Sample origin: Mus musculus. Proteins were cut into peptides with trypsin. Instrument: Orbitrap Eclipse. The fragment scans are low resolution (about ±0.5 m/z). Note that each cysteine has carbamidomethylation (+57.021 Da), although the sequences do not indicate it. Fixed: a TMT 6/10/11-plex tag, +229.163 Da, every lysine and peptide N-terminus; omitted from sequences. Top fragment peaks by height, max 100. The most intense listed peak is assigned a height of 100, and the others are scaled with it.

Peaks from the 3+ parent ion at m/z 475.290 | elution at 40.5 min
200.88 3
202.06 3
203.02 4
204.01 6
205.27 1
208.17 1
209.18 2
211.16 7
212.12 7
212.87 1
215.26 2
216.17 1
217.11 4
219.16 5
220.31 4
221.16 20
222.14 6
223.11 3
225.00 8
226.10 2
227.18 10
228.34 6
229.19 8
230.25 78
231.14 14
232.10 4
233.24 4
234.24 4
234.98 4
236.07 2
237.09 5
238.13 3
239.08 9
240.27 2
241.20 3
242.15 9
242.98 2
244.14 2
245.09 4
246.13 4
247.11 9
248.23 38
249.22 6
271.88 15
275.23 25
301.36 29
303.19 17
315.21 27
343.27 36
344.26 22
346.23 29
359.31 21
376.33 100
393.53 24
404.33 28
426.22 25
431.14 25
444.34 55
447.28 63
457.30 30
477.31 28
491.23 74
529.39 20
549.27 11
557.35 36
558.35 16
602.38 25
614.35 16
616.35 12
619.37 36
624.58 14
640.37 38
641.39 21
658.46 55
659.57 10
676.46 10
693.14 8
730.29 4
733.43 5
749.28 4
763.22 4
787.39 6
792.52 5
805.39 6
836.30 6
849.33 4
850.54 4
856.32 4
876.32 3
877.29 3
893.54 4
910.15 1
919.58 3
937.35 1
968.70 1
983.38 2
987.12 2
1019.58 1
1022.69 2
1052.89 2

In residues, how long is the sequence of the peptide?
8 residues in total.

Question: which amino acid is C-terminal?
Lysine, symbol K.

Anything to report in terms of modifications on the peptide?
No.

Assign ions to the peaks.
ion	m/z
y1	376.33
y2	491.23
y2^2	246.13
y3	619.37
b1	343.27
b2	444.34
b3	557.35
b4	658.46
y1-NH3	359.31
y3-NH3	602.38
a1	315.21
a3	529.39
b2-H2O or y5-NH3^2	426.22
b3+i	558.35
b4+i	659.57

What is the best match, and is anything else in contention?
#1 ITITFQDK 0.99

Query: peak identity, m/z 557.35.
The peak at m/z 557.35 is the ion b3, which here means the first 3 residues (ITI), charge 1+.

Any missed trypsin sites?
Missed cleavages: none.

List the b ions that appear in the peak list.
b1, b2, b3 and b4.